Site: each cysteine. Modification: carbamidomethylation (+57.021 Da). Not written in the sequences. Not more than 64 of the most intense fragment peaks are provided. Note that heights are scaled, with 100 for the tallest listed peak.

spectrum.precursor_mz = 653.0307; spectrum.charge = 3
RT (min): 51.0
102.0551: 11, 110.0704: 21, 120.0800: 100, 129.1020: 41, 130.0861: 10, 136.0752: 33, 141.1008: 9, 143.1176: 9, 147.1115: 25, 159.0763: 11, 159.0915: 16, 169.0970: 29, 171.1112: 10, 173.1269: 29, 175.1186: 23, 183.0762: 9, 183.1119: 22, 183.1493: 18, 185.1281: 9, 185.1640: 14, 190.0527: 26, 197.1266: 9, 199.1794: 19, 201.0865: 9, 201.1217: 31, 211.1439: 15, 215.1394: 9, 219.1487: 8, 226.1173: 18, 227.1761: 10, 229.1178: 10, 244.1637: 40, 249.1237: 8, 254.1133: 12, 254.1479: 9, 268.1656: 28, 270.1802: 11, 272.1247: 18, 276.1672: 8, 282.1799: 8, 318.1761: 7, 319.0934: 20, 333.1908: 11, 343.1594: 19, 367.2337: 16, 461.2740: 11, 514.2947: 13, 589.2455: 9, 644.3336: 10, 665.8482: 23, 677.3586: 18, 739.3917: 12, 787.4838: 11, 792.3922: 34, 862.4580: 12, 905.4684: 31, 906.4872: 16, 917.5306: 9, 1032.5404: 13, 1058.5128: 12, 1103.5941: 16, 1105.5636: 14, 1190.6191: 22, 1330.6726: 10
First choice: IPAVVFPQSLLDTDASKR (prob. 99%)
Modified residues: none; Calculated monoisotopic mass: 1956.0680 Da; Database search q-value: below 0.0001; Observed mass: 1956.070 Da; Order not shown by the fragments: I1-P2, P7-Q8, S9-L10, T13-D14, A15-K17
Marked peaks:
120.08	immonium F
792.39	y7
905.47	y8
268.17	internal PAV
665.85	y12(2+)
175.12	y1
677.36	y6
183.15	a2
367.23	internal PAVV
211.14	b2
1105.56	y10
739.39	y13(2+)
270.18	internal AVV
461.27	y4
1330.67	y12
282.18	b3

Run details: The sample was obtained from Arabidopsis thaliana. The study asks how heat stress changes the nuclear proteome of Arabidopsis seedlings. Nuclei were isolated from 15-day-old Col-0 seedlings at 22 °C, after 37 °C for 4 h or 24 h, and after 24 h recovery at 22 °C, with three biological replicates each, and analysed by label-free quantification. Conditions of this sample: strain: Col-0; material: seedling nuclei; time: 15-day-old seedlings; medium: MS medium with 1% sucrose; extract: nuclear protein extract. Enzymatic digestion was performed using trypsin. The experiment used Q Exactive Plus as its mass spectrometer.